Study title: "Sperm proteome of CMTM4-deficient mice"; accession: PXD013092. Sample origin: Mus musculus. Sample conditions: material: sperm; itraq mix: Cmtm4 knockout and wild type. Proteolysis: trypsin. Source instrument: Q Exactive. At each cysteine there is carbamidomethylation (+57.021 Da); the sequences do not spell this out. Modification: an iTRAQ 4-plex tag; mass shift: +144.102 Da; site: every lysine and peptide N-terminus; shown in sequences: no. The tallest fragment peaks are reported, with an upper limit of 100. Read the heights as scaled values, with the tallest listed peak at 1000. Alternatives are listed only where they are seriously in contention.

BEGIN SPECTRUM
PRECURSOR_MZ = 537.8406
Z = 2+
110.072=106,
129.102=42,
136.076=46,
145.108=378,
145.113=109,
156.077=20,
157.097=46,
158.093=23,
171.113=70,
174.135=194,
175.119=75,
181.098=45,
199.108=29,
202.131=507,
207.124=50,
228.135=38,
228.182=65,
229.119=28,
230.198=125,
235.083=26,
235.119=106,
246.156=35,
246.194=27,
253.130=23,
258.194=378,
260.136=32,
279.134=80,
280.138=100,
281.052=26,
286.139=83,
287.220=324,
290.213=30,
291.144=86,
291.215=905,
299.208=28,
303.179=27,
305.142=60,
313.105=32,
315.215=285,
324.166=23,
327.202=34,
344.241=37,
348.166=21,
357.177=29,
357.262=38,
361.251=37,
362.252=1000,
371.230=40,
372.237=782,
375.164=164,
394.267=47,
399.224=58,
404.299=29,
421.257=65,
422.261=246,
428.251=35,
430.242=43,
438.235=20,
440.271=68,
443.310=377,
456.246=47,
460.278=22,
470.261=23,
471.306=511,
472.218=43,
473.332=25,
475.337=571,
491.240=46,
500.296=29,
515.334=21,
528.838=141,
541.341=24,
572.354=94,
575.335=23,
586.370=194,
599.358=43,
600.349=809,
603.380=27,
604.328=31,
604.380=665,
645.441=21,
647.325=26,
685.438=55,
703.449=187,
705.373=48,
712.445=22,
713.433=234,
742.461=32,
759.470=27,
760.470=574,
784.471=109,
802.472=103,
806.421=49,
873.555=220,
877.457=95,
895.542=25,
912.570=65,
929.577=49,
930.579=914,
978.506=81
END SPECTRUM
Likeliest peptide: GLGVEIAK
Chance of being right: 99%
Next best: nothing close
Modified residues: only the fixed ones
Theoretical neutral mass: 1073.6688 Da
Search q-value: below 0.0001
Neutral mass: 1073.667 Da
Order not shown by the fragments: none
Interpreted peaks:
ion	m/z
y1 +K	291.215
y2 +A	362.252
y3 +I	475.337
y4 +E	604.380
y5 +V	703.449
y6 +G	760.470
y7 +L	873.555
b1 +G	202.131
b2 +L	315.215
b3 +G	372.237
b4 +V	471.306
b5 +E	600.349
b6 +I	713.433
b7 +A	784.471
y4-H2O	586.370
y5-H2O	685.438
y6-H2O	742.461
a1	174.135
a2	287.220
a3	344.241
a4	443.310
a5	572.354
prec-H2O++	528.838
GV-CO internal	129.102
GV internal	157.097
LG internal	171.113
VE internal	229.119
GVE internal	286.139
LGVE internal	399.224
whole tag	145.108